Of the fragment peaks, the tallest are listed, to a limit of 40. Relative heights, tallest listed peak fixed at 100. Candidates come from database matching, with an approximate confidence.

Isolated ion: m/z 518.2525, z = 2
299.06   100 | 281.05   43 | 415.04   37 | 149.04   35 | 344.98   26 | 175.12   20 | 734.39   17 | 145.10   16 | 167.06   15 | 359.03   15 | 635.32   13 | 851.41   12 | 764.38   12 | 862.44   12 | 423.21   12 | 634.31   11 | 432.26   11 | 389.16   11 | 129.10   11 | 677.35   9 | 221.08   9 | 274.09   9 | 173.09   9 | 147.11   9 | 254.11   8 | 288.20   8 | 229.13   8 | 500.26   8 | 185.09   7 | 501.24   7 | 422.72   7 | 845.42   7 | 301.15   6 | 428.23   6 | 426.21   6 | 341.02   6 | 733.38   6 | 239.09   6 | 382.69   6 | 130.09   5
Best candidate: (ac)-AASSSGEKEK (90%)
Modifications: acetylation on the N-terminus
Chemical formula: C41H70N12O19
Cleavages seen: 4 of 9
Protein's organism: Homo sapiens
Measured neutral mass: 1034.490 Da
Order not shown by the fragments: A1-A2, S5-E9
Fragment matches:
299.06   100 "unknown" | 281.05   43 "unknown" | 415.04   37 "unknown" | 149.04   35 "unknown" | 344.98   26 "unknown" | 175.12   20 "unknown" | 734.39   17 "unknown" | 145.10   16 "unknown" | 167.06   15 "unknown" | 359.03   15 "unknown" | 635.32   13 "unknown" | 851.41   12 "y8" | 764.38   12 "y7" | 862.44   12 "unknown" | 423.21   12 "unknown" | 634.31   11 "unknown" | 432.26   11 "unknown" | 389.16   11 "unknown" | 129.10   11 "y1-H2O" | 677.35   9 "y6" | 221.08   9 "unknown" | 274.09   9 "unknown" | 173.09   9 "unknown" | 147.11   9 "y1" | 254.11   8 "b3-H2O" | 288.20   8 "unknown" | 229.13   8 "unknown" | 500.26   8 "unknown" | 185.09   7 "b2" | 501.24   7 "unknown" | 422.72   7 "unknown" | 845.42   7 "unknown" | 301.15   6 "unknown" | 428.23   6 "unknown" | 426.21   6 "y8²⁺" | 341.02   6 "unknown" | 733.38   6 "unknown" | 239.09   6 "unknown" | 382.69   6 "y7²⁺" | 130.09   5 "y1-NH3"

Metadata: Source organism: Homo sapiens. Conditions of this sample: strain: HEK293T; material: cells; genotype: control vector; treatment: control (empty vector); extract: anti-Flag immunoprecipitation. Digestion protease: trypsin. Instrument and fragmentation method: Orbitrap Fusion Lumos, HCD.